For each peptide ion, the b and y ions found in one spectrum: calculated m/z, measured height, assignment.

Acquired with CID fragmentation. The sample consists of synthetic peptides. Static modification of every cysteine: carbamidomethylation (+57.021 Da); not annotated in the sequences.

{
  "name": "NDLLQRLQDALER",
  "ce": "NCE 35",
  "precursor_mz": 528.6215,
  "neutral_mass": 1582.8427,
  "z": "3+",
  "peakList": {"175.119": [200, "y(1)"],"230.077": [1500, "b(2)"],"302.158": [100, "y(5)^2"],"304.162": [200, "y(2)"],"343.161": [4199, "b(3)"],"366.188": [200, "y(6)^2"],"370.706": [700, "b(6)^2"],"417.246": [600, "y(3)"],"422.730": [200, "y(7)^2"],"427.248": [700, "b(7)^2"],"456.245": [1801, "b(4)"],"488.283": [800, "y(4)"],"491.277": [1600, "b(8)^2"],"500.780": [3799, "y(8)^2"],"548.791": [600, "b(9)^2"],"564.810": [7300, "y(9)^2"],"584.304": [1100, "b(5)"],"603.310": [2400, "y(5)"],"621.352": [10000, "y(10)^2"],"640.852": [500, "b(11)^2"],"677.894": [7500, "y(11)^2"],"705.373": [300, "b(12)^2"],"731.368": [1300, "y(6)"],"735.407": [1200, "y(12)^2"],"740.405": [2700, "b(6)"],"844.452": [300, "y(7)"],"853.489": [300, "b(7)"]}
}

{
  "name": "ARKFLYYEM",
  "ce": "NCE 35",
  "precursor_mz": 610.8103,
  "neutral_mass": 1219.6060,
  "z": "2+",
  "peakList": {"228.146": [500, "b(2)"],"279.101": [900, "y(2)"],"356.240": [800, "b(3)"],"390.232": [800, "b(6)^2"],"442.164": [1300, "y(3)"],"471.763": [2700, "b(7)^2"],"503.309": [1300, "b(4)"],"536.285": [10000, "b(8)^2"],"575.292": [200, "y(8)^2"],"616.393": [2300, "b(5)"],"718.312": [300, "y(5)"],"779.456": [8398, "b(6)"],"865.380": [200, "y(6)"],"942.520": [7100, "b(7)"],"993.475": [500, "y(7)"],"1071.562": [1200, "b(8)"]}
}

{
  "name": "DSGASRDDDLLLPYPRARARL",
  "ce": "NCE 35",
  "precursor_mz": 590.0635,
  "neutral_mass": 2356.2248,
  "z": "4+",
  "peakList": {"203.066": [130, "b(2)"],"367.221": [1948, "y(9)^3"],"404.916": [1818, "y(10)^3"],"420.270": [260, "y(7)^2"],"442.610": [1169, "y(11)^3"],"460.173": [260, "b(9)^2"],"480.305": [7920, "y(12)^3"],"501.801": [390, "y(8)^2"],"515.341": [130, "y(4)"],"516.715": [649, "b(10)^2"],"518.647": [1688, "y(13)^3"],"550.328": [10000, "y(9)^2"],"556.990": [1688, "y(14)^3"],"573.257": [1039, "b(11)^2"],"574.258": [519, "b(6)"],"606.870": [4546, "y(10)^2"],"629.799": [390, "b(12)^2"],"647.366": [390, "y(16)^3"],"663.412": [3376, "y(11)^2"],"676.376": [1559, "y(17)^3"],"689.285": [260, "b(7)"],"700.055": [909, "y(18)^3"],"719.063": [2078, "y(19)^3"],"719.954": [7144, "y(12)^2"],"742.479": [390, "y(6)"],"748.073": [390, "y(20)^3"],"777.467": [130, "y(13)^2"],"804.312": [519, "b(8)"],"834.981": [130, "y(14)^2"],"919.339": [2078, "b(9)"],"1014.061": [260, "y(17)^2"],"1032.423": [1948, "b(10)"],"1145.507": [1818, "b(11)"],"1258.591": [260, "b(12)"]}
}

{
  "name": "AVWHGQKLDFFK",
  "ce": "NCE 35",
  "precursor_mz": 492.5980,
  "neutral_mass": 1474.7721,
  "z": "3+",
  "peakList": {"171.113": [400, "b(2)"],"399.231": [100, "y(6)^2"],"441.250": [600, "y(3)"],"460.759": [200, "b(8)^2"],"518.272": [500, "b(9)^2"],"556.277": [400, "y(4)"],"560.301": [1400, "y(9)^2"],"653.341": [10000, "y(10)^2"],"665.341": [400, "b(11)^2"],"669.361": [400, "y(5)"],"679.331": [300, "b(6)"],"702.875": [400, "y(11)^2"],"797.456": [100, "y(6)"],"982.536": [200, "y(8)"]}
}

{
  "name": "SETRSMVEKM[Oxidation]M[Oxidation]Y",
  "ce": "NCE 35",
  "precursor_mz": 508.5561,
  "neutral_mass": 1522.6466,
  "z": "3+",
  "peakList": {"182.081": [500, "y(1)"],"217.082": [1000, "b(2)"],"329.117": [300, "y(2)"],"346.655": [600, "b(6)^2"],"367.148": [200, "y(5)^2"],"396.189": [800, "b(7)^2"],"416.683": [1300, "y(6)^2"],"460.711": [600, "b(8)^2"],"474.231": [300, "b(4)"],"476.152": [300, "y(3)"],"524.758": [200, "b(9)^2"],"561.263": [100, "b(5)"],"598.276": [300, "b(10)^2"],"604.247": [1400, "y(4)"],"654.293": [10000, "y(10)^2"],"671.794": [4600, "b(11)^2"],"692.303": [1200, "b(6)"],"718.815": [200, "y(11)^2"],"733.290": [2600, "y(5)"],"791.372": [500, "b(7)"],"832.358": [800, "y(6)"],"920.414": [100, "b(8)"]}
}

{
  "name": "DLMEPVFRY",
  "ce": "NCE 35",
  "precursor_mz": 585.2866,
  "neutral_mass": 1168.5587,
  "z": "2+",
  "peakList": {"182.081": [400, "y(1)"],"229.118": [1200, "b(2)"],"338.182": [800, "y(2)"],"341.190": [400, "y(5)^2"],"360.159": [1500, "b(3)"],"471.231": [2100, "y(7)^2"],"485.251": [1000, "y(3)"],"489.201": [4299, "b(4)"],"494.750": [2500, "b(8)^2"],"527.773": [100, "y(8)^2"],"681.372": [10000, "y(5)"],"685.323": [300, "b(6)"],"810.414": [3101, "y(6)"],"832.391": [500, "b(7)"],"941.455": [1400, "y(7)"],"988.492": [1200, "b(8)"]}
}

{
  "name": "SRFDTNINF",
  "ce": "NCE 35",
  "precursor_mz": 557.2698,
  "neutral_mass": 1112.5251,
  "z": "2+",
  "peakList": {"166.086": [1100, "y(1)"],"244.140": [200, "b(2)"],"280.129": [4500, "y(2)"],"391.209": [600, "b(3)"],"393.213": [700, "y(3)"],"417.709": [2200, "b(7)^2"],"474.730": [5498, "b(8)^2"],"506.236": [800, "b(4)"],"507.256": [300, "y(4)"],"513.754": [300, "y(8)^2"],"607.283": [600, "b(5)"],"608.304": [400, "y(5)"],"721.326": [1600, "b(6)"],"723.331": [200, "y(6)"],"834.410": [10000, "b(7)"],"870.399": [300, "y(7)"],"948.453": [3301, "b(8)"]}
}

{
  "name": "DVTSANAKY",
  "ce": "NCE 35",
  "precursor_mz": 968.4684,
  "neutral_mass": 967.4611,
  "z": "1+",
  "peakList": {"310.176": [500, "y(2)"],"316.150": [500, "b(3)"],"381.213": [600, "y(3)"],"474.219": [700, "b(5)"],"495.256": [1700, "y(4)"],"566.293": [800, "y(5)"],"588.262": [1100, "b(6)"],"653.325": [1801, "y(6)"],"659.299": [10000, "b(7)"],"754.373": [3000, "y(7)"],"787.394": [800, "b(8)"],"853.441": [3401, "y(8)"]}
}

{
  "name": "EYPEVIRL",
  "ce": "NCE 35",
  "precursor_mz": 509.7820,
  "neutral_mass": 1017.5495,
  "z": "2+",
  "peakList": {"288.203": [2300, "y(2)"],"293.113": [800, "b(2)"],"363.729": [10000, "y(6)^2"],"401.287": [1899, "y(3)"],"444.235": [700, "b(7)^2"],"500.355": [6499, "y(4)"],"629.398": [300, "y(5)"],"726.451": [2400, "y(6)"]}
}

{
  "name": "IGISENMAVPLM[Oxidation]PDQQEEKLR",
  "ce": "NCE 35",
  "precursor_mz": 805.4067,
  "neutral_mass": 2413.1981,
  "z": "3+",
  "peakList": {"371.229": [100, "b(4)"],"416.298": [100, "y(3)"],"465.754": [200, "y(7)^2"],"500.271": [300, "b(5)"],"545.341": [200, "y(4)"],"571.794": [900, "y(9)^2"],"614.314": [300, "b(6)"],"645.311": [500, "y(10)^2"],"674.383": [200, "y(5)"],"701.853": [400, "y(11)^2"],"745.355": [600, "b(7)"],"750.380": [10000, "y(12)^2"],"816.392": [200, "b(8)"],"835.433": [4199, "y(14)^2"],"900.953": [1700, "y(15)^2"],"915.460": [1500, "b(9)"],"930.500": [300, "y(7)"],"957.974": [2900, "y(16)^2"],"1012.513": [200, "b(10)"],"1022.496": [1500, "y(17)^2"],"1045.527": [100, "y(8)"],"1066.012": [4099, "y(18)^2"],"1120.551": [300, "b(20)^2"],"1122.554": [500, "y(19)^2"],"1125.597": [200, "b(11)"],"1142.580": [1000, "y(9)"],"1151.064": [400, "y(20)^2"],"1272.633": [100, "b(12)"],"1289.615": [100, "y(10)"],"1499.752": [200, "y(12)"]}
}